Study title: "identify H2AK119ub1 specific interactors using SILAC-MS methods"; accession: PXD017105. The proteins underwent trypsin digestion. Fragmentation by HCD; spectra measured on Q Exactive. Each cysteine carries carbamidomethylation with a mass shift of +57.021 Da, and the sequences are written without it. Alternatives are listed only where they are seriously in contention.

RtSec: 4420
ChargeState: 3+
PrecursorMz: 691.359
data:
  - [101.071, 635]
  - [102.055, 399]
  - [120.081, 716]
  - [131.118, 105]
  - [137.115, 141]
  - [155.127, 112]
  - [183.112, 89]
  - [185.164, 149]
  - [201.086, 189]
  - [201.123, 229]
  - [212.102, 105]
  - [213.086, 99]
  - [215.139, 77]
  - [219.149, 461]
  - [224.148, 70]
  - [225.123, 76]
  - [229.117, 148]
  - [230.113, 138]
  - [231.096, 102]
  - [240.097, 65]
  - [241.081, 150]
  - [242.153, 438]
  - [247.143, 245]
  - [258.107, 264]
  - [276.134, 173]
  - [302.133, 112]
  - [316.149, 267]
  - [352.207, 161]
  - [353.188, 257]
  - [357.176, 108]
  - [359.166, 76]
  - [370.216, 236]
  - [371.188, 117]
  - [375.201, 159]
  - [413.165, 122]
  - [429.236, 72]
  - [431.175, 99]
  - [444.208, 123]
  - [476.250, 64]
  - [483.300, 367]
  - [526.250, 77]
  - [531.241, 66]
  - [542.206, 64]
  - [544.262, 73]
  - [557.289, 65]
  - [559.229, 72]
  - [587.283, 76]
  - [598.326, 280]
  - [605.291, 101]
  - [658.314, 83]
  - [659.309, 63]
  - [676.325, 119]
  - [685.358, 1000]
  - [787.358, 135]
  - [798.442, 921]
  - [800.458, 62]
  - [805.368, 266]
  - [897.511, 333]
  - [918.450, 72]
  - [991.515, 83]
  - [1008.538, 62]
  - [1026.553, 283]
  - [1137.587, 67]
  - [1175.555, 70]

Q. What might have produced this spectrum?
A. VFQTEAELQEVISDLQSK[+8.0142] (confidence 99%)

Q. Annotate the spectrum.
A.
y1 155.13
y3 370.22
y4 483.30
y4^2+ 242.15
y5 598.33
y6 685.36
y7 798.44
y8 897.51
y9 1026.55
b2 247.14
b3 375.20
b4 476.25
b5 605.29
b6 676.33
b7 805.37
b8 918.45
b10 1175.56
y1-H2O 137.12
y2-H2O 224.15
y3-H2O 352.21
y3-NH3 353.19
y9-H2O 1008.54
y10-NH3 1137.59
b5-H2O 587.28
b6-H2O 658.31
b7-H2O 787.36
a2 219.15
internal IS-H2O 183.11
internal EA 201.09
internal IS 201.12
internal QT-H2O 212.10
internal TE-H2O 213.09
internal EV 229.12
internal QT 230.11
internal TE 231.10
internal QE-H2O 240.10
internal QE 258.11
internal FQ 276.13
internal TEA 302.13
internal ISD 316.15
internal QEV 357.18
internal ELQ 371.19
internal TEAE 431.18
internal SDLQ 444.21
imm. Q 101.07
imm. E 102.06
imm. F 120.08

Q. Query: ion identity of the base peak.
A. The peak at m/z 685.358 is the ion y6, which here means the last 6 residues (SDLQSK), charge 1+.